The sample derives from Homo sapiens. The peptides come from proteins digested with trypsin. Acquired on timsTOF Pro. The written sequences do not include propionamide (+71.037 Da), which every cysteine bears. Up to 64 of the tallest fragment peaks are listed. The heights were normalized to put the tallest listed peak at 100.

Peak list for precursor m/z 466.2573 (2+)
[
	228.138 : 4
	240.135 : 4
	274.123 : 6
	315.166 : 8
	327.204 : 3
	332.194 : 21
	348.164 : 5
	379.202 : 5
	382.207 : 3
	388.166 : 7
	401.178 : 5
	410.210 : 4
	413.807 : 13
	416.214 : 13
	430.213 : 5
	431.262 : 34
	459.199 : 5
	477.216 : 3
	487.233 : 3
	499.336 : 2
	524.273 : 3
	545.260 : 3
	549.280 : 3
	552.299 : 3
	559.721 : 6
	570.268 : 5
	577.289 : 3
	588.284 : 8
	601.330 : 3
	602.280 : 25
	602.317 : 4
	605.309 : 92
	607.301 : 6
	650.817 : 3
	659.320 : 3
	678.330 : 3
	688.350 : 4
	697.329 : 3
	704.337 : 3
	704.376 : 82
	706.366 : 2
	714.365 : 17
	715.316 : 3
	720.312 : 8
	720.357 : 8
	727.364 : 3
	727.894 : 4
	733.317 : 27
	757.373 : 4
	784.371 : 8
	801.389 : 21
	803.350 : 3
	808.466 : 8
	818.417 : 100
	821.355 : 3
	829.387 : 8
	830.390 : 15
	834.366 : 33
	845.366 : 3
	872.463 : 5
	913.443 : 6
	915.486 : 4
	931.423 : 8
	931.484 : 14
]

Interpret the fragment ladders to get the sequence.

Charge 2+ and m/z 466.2573 put the neutral mass of the precursor at 930.500 Da.

The y series goes from the C-terminus, and its starting value is water plus a proton (19.018):
y(n) 332.194: +313.176 = residues not identified by this step
y(n) 431.262: +99.068 = V
y(n) 605.309: +174.047 = C(+71.04)
y(n) 704.376: +99.067 = V
y(n) 818.417: +114.041 = N
From the final y ion to the whole peptide (MH+): 113.09 = L/I

Take a proton (1.007) as the start and read the b series from the N-terminus:
b2 228.138: +227.131 = possibly A + R, or L/I + N, or Q + V (order not shown)
b3 327.204: +99.066 = V

That gives LNVCV<313.176>; these steps do not settle the rest. I and L are not distinguished.

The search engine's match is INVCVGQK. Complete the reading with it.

GQK weighs 313.175, for the gap of 313.176.
Total: 930.496 Da calculated, 930.500 Da from the precursor.

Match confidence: 0.98
Labelled peaks:
| m/z | ion |
|---|---|
| 332.194 | y3 |
| 431.262 | y4 |
| 605.309 | y5 |
| 704.376 | y6 |
| 818.417 | y7 |
| 228.138 | b2 |
| 327.204 | b3 |
| 315.166 | y3-NH3 |
| 588.284 | y5-NH3 |
| 801.389 | y7-NH3 |
| 274.123 | int(VC) |
| 388.166 | int(NVC) |
| 430.213 | int(VCVG) |
| 487.233 | int(NVCV) |